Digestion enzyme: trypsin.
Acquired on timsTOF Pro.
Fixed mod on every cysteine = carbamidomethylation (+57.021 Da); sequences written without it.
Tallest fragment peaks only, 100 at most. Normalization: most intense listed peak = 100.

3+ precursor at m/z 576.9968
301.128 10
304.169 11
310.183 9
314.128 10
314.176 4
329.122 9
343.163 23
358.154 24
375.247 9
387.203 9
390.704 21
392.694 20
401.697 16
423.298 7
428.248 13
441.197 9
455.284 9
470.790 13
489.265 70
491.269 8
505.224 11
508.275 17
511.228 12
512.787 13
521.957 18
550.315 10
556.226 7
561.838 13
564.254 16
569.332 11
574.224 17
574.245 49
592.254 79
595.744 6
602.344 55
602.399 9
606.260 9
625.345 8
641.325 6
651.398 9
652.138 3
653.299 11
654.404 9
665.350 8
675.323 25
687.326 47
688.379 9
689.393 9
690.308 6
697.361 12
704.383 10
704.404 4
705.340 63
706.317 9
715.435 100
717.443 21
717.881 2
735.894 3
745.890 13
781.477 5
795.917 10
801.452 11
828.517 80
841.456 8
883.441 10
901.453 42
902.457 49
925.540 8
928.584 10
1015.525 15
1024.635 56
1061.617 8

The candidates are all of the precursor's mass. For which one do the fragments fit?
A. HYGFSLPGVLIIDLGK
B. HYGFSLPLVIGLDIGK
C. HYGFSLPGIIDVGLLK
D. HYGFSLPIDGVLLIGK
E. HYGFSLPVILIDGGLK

Option E.

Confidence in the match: very strong, 99%
Peak labels:
- y5+, 489.27
- y6+, 602.34
- y7+, 715.44
- y8+, 828.52
- y10+, 1024.64
- b2+, 301.13
- b3+, 358.15
- b4+, 505.22
- b5+, 592.25
- b6+, 705.34
- b7++, 401.70
- b8+, 901.45
- y9-H2O++, 455.28
- b5-H2O+, 574.25
- b6-H2O+, 687.33
- b7-H2O++, 392.69
- b8-H2O+, 883.44
- a5+, 564.25
- int(IDGG), 343.16
- int(LPVI), 423.30